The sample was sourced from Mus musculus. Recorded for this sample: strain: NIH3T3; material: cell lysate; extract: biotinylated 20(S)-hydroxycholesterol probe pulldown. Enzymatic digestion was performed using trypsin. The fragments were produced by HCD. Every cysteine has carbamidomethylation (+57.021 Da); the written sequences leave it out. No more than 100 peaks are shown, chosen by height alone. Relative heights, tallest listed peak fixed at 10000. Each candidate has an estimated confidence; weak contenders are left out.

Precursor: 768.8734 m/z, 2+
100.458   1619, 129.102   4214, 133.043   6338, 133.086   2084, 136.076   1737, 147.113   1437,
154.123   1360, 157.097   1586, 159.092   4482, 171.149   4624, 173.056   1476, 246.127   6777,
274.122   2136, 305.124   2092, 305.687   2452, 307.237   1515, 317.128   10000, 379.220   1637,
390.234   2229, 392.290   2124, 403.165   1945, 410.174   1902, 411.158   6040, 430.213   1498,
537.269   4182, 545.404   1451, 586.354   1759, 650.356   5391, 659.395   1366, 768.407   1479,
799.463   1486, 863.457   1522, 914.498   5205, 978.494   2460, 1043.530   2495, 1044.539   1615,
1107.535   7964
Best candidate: (carb)-ICLEDNVLM(ox)SGVK (highly likely, 90%)
Modified residues: carbamylation on the N-terminus and oxidation on M9
Monoisotopic mass: 1535.7324 Da
Precursor error: -0.1 ppm
Matched intensity: 57%
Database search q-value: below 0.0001
Species: Mus musculus
Residues whose order the peaks leave open: N6-V7, S10-V12
Assignments: a1 129.102, immonium C(cam) 133.043, y1 147.113, b1 157.097, b2 317.128, y4 390.234, internal CLE 403.165, b3 430.213, y5 537.269, y6-CH4SO 586.354, y6 650.356, y8-CH4SO 799.463, y8 863.457, y9-CH4SO 914.498, y9 978.494, y10-CH4SO 1043.530, y10-CH4SO M+1 1044.539, y10 1107.535